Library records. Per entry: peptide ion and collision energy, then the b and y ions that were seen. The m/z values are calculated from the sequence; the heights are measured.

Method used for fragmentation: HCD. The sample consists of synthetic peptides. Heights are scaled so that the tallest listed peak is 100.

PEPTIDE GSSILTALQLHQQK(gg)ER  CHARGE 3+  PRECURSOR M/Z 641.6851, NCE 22
145.06=2 (b2)
175.12=2 (y1)
232.09=2 (b3)
345.18=12 (b4)
458.26=9 (b5)
470.24=3 (y6^2)
526.78=4 (y7^2)
559.31=3 (b6)
590.81=9 (y8^2)
630.35=6 (b7)
647.35=26 (y9^2)
682.87=35 (y10^2)
733.40=100 (y11^2)
789.94=96 (y12^2)
802.42=1 (y5)
846.48=9 (y13^2)
890.00=9 (y14^2)
939.48=1 (y6)

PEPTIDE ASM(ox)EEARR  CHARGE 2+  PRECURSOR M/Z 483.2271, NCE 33
159.08=37 (b2)
175.12=100 (y1)
266.15=31 (y4^2)
330.67=17 (y5^2)
331.22=5 (y2)
396.17=4 (b7^2)
402.26=29 (y3)
404.19=17 (y6^2)
435.15=4 (b4)
447.71=29 (y7^2)
531.30=19 (y4)
660.34=19 (y5)
791.34=12 (b7)

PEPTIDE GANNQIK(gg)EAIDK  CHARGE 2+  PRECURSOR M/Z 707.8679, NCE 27
147.11=58 (y1)
262.14=99 (y2)
375.22=25 (y3)
446.26=39 (y4)
575.30=49 (y5)
586.82=30 (y9^2)
643.84=60 (y10^2)
679.36=39 (y11^2)
817.44=100 (y6)
840.43=28 (b7)
930.53=78 (y7)
1040.51=26 (b9)
1058.58=33 (y8)
1153.60=33 (b10)
1172.63=41 (y9)

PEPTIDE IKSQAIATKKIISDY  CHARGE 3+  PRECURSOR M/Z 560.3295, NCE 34
182.08=100 (y1)
242.19=22 (b2)
264.66=2 (b5^2)
297.11=30 (y2)
329.22=5 (b3)
384.14=11 (y3)
484.28=4 (y8^2)
497.22=4 (y4)
519.80=5 (y9^2)
528.31=19 (b5)
535.34=13 (b10^2)
576.34=5 (y10^2)
591.88=16 (b11^2)
610.31=1 (y5)
611.86=8 (y11^2)
641.40=4 (b6)
648.42=3 (b12^2)
675.89=3 (y12^2)
691.94=2 (b13^2)
712.44=2 (b7)
719.40=35 (y13^2)
738.40=8 (y6)
749.45=4 (b14^2)
783.45=22 (y14^2)
813.48=1 (b8)
866.50=7 (y7)
941.58=8 (b9)
967.55=8 (y8)
1038.58=16 (y9)
1069.67=2 (b10)
1151.67=5 (y10)
1182.76=2 (b11)
1222.70=6 (y11)

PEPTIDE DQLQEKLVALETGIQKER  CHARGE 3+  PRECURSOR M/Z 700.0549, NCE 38
175.12=31 (y1)
244.09=100 (b2)
280.66=2 (y4^2)
304.16=12 (y2)
337.20=4 (y5^2)
357.18=19 (b3)
365.71=9 (y6^2)
371.69=3 (b6^2)
416.24=20 (y7^2)
428.23=3 (b7^2)
432.26=21 (y3)
477.77=2 (b8^2)
480.76=4 (y8^2)
485.24=9 (b4)
537.30=4 (y9^2)
560.32=40 (y4)
572.82=4 (y10^2)
614.28=14 (b5)
622.35=4 (y11^2)
673.40=16 (y5)
678.90=3 (y12^2)
713.38=7 (b13^2)
730.42=59 (y6)
742.37=8 (b6)
742.94=4 (y13^2)
807.46=2 (y14^2)
831.47=79 (y7)
855.46=30 (b7)
954.53=9 (b8)
960.51=53 (y8)
962.52=6 (b17^2)
1025.56=13 (b9)
1073.59=24 (y9)
1138.65=2 (b10)
1144.63=32 (y10)
1243.70=14 (y11)
1356.78=6 (y12)

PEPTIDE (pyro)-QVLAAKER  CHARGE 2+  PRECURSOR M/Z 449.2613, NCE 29
175.12=20 (y1)
211.11=2 (b2)
252.15=9 (y4^2)
287.67=52 (y5^2)
304.16=18 (y2)
324.19=66 (b3)
344.21=70 (y6^2)
393.75=3 (y7^2)
395.23=33 (b4)
432.26=50 (y3)
466.27=4 (b5)
503.29=100 (y4)
574.33=96 (y5)
687.41=20 (y6)
723.40=5 (b7)

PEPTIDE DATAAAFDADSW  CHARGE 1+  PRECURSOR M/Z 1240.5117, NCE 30
187.07=13 (b2)
205.10=11 (y1)
288.12=25 (b3)
292.13=18 (y2)
359.16=43 (b4)
430.19=100 (b5)
501.23=65 (b6)
648.30=15 (b7)
740.29=8 (y6)
763.33=13 (b8)

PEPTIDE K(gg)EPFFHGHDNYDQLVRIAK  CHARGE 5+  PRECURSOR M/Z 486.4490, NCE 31
147.11=57 (y1)
218.15=15 (y2)
293.71=12 (y5^2)
331.23=6 (y3)
350.25=15 (y6^2)
369.22=5 (y9^3)
372.19=31 (b2)
403.85=5 (b9^3)
414.28=50 (y7^2)
469.24=6 (b3)
471.79=67 (y8^2)
510.27=35 (y13^3)
553.32=55 (y9^2)
555.95=100 (y14^3)
586.40=86 (y5)
604.98=58 (y15^3)
610.34=29 (y10^2)
654.00=57 (y16^3)
662.30=8 (b10^2)
667.86=25 (y11^2)
686.35=90 (y17^3)
699.49=71 (y6)
736.39=24 (y12^2)
764.90=53 (y13^2)
827.55=31 (y7)
833.43=33 (y14^2)
906.96=19 (y15^2)
942.57=30 (y8)
1105.64=8 (y9)

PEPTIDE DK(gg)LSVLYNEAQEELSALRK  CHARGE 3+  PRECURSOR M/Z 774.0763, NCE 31
147.11=2 (y1)
303.21=5 (y2)
358.17=29 (b2)
408.75=2 (y7^2)
416.30=4 (y3)
471.26=33 (b3)
473.27=4 (y8^2)
487.34=8 (y4)
524.28=1 (b8^2)
537.30=5 (y9^2)
558.29=6 (b4)
572.82=7 (y10^2)
574.37=21 (y5)
588.80=4 (b9^2)
624.32=1 (b10^2)
637.34=3 (y11^2)
657.36=10 (b5)
687.45=14 (y6)
694.36=16 (y12^2)
752.87=1 (b12^2)
770.44=11 (b6)
775.89=31 (y13^2)
816.49=16 (y7)
832.44=54 (y14^2)
881.97=25 (y15^2)
925.49=100 (y16^2)
933.50=6 (b7)
945.54=24 (y8)
982.03=78 (y17^2)
1047.55=3 (b8)
1073.59=14 (y9)
1144.63=12 (y10)
1176.59=3 (b9)
1247.63=2 (b10)
1273.67=4 (y11)
1387.72=6 (y12)
1550.78=4 (y13)

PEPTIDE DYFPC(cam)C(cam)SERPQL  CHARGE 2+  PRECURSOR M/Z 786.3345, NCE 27
279.10=27 (b2)
357.21=5 (y3)
426.17=4 (b3)
513.31=4 (y4)
525.23=4 (y8^2)
573.76=100 (y9^2)
642.36=2 (y5)
647.29=31 (y10^2)
729.39=5 (y6)
889.42=8 (y7)
1049.45=6 (y8)
1146.50=44 (y9)
1215.46=2 (b9)
1293.57=2 (y10)

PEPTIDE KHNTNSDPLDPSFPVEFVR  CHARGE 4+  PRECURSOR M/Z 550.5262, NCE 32
175.12=9 (y1)
266.16=4 (b2)
274.19=2 (y2)
373.71=61 (y6^2)
380.20=1 (b3)
399.18=7 (b7^2)
421.26=13 (y3)
447.25=7 (y7^2)
447.71=8 (b8^2)
481.25=2 (b4)
490.76=2 (y8^2)
504.25=7 (b9^2)
550.30=63 (y4)
561.76=53 (b10^2)
595.29=2 (b5)
610.29=3 (b11^2)
649.37=33 (y5)
653.80=11 (b12^2)
682.33=2 (b6)
727.34=5 (b13^2)
746.42=100 (y6)
797.35=23 (b7)
893.49=6 (y7)
980.52=2 (y8)
1007.49=9 (b9)
1077.57=2 (y9)
1122.52=17 (b10)

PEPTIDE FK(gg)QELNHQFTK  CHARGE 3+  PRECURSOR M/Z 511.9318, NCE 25
147.11=22 (y1)
330.68=17 (y5^2)
387.70=6 (y6^2)
390.21=19 (b2)
444.24=9 (y7^2)
506.25=100 (b7^2)
508.76=8 (y8^2)
518.27=6 (b3)
523.29=10 (y4)
570.28=10 (b8^2)
572.79=46 (y9^2)
643.82=12 (b9^2)
647.31=17 (b4)
660.35=18 (y5)
693.86=28 (y10^2)
694.34=40 (b10^2)
760.40=7 (b5)
774.39=17 (y6)
874.44=8 (b6)
887.47=6 (y7)

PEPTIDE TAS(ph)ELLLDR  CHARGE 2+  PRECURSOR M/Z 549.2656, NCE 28
173.09=50 (b2)
175.12=24 (y1)
290.15=24 (y2)
340.09=5 (b3)
403.23=63 (y3)
469.13=6 (b4)
516.31=100 (y4)
629.40=65 (y5)
758.44=24 (y6)
925.44=62 (y7)